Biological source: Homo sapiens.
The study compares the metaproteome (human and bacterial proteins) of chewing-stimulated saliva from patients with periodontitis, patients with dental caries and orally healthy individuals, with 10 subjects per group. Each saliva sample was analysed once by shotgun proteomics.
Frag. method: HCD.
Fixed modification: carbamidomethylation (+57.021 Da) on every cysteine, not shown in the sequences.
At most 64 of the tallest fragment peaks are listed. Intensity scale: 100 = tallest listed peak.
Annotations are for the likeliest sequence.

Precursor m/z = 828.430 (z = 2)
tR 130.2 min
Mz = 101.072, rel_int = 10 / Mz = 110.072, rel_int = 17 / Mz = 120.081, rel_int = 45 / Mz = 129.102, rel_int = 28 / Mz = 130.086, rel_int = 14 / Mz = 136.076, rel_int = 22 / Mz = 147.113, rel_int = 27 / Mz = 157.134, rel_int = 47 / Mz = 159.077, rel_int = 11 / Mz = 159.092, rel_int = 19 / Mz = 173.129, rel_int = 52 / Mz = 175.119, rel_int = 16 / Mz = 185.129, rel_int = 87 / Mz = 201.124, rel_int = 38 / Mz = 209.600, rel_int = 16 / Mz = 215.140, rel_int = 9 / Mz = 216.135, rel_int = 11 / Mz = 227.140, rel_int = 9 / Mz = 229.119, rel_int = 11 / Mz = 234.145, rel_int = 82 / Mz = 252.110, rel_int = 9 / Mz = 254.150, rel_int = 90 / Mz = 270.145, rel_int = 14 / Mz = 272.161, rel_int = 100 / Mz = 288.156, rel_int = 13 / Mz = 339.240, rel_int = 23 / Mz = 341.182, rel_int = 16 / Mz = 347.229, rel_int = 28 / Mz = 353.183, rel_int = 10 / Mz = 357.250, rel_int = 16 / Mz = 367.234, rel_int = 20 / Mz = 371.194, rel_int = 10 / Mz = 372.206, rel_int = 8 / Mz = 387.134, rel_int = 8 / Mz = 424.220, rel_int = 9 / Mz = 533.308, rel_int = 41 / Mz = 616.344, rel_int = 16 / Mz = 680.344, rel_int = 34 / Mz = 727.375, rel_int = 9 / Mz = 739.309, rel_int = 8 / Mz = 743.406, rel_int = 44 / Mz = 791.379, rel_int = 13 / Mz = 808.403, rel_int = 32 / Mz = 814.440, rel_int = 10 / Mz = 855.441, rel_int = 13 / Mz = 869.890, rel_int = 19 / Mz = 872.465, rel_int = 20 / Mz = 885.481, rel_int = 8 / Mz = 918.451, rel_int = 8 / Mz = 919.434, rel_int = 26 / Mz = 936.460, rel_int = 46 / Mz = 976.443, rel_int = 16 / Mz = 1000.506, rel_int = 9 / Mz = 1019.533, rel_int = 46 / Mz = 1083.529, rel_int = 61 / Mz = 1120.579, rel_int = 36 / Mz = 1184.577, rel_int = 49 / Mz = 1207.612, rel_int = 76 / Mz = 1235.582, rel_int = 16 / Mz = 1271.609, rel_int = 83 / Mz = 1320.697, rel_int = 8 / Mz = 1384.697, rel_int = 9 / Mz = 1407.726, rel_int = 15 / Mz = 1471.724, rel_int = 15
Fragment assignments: 272.161 b3, 254.150 b3-H2O, 185.129 b2, 1271.609 y10, 234.145 y2, 1207.612 y10-CH4SO, 1083.529 y8, 173.129 SL-CO internal, 1184.577 y9, 157.134 a2, 936.460 y7, 1019.533 y8-CH4SO, 120.081 F immonium, 533.308 y4, 201.124 SL internal, 1120.579 y9-CH4SO, 680.344 y5, 808.403 y6, 129.102 y1-H2O, 347.229 y3, 147.113 y1, 919.434 y7-NH3, 367.234 b4-H2O, 872.465 y7-CH4SO, 159.092 W immonium, 616.344 y5-CH4SO, 1471.724 y12, 1407.726 y12-CH4SO, 270.145 SLS-H2O internal, 130.086 y1-NH3, 288.156 SLS internal, 791.379 y6-NH3, 159.077 AS internal, 216.135 y2-H2O, 101.072 Q immonium, 1384.697 y11, 918.451 y7-H2O, 1320.697 y11-CH4SO
Leading candidate: LASLSTFQQM[Oxidation]WISK, 99%
Modifications: oxidation on M10
Chemical formula: C75H118N18O22S
Explained intensity: 79%
Cleavages seen: 12 of 13
Neutral mass: 1654.845 Da
Residues whose order the peaks leave open: L1-A2